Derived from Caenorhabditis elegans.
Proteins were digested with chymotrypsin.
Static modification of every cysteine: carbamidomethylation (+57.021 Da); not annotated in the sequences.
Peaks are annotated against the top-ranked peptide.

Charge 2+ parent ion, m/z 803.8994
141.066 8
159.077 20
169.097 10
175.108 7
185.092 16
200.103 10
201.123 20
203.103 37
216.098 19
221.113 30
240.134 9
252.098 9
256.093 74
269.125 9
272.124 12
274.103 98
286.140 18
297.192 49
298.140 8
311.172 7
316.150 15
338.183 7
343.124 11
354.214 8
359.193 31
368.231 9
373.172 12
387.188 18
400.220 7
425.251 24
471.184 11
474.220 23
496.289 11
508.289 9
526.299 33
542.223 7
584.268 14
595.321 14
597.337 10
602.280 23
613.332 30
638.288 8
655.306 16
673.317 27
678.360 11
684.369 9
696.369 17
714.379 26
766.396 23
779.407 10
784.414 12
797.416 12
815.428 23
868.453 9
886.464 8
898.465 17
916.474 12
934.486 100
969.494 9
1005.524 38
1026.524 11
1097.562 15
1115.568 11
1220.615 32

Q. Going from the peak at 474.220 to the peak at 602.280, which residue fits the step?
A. With a residue mass of 128.059, glutamine (Q) matches the gap of 128.060.

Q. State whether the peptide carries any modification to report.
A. No reportable modification.

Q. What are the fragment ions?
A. 221.11 -> y2 +TT, 766.40 -> y8, 934.49 -> y10 +PA, 1005.52 -> y11 +A, 1220.62 -> y13 +SQ, 159.08 -> b2 +AS, 274.10 -> b3 +D, 387.19 -> b4 +L, 474.22 -> b5 +S, 602.28 -> b6 +Q, 673.32 -> b7 +A, 969.49 -> b10 +PAK, 1026.52 -> b11 +G, 1097.56 -> b12 +A, 203.10 -> y2-H2O, 916.47 -> y10-H2O, 1115.57 -> y12-H2O, 141.07 -> b2-H2O, 256.09 -> b3-H2O, 584.27 -> b6-H2O, 655.31 -> b7-H2O, 359.19 -> a4, 169.10 -> int. AP, 200.10 -> int. QA, 201.12 -> int. LS, 216.10 -> int. SQ, 240.13 -> int. APA, 297.19 -> int. PAK, 298.14 -> int. SDL-H2O, 316.15 -> int. SDL, 354.21 -> int. PAKG, 368.23 -> int. APAK, 400.22 -> int. LSQA, 425.25 -> int. PAKGA, 526.30 -> int. PAKGAT

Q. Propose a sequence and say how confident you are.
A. {"ASDLSQAPAKGATSTTT": "99%"}

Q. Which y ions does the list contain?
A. y2, y8, y10, y11 and y13.

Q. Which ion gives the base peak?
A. The identity of the m/z 934.486 peak is y10: the last 10 residues (PAKGATSTTT), charge 1+.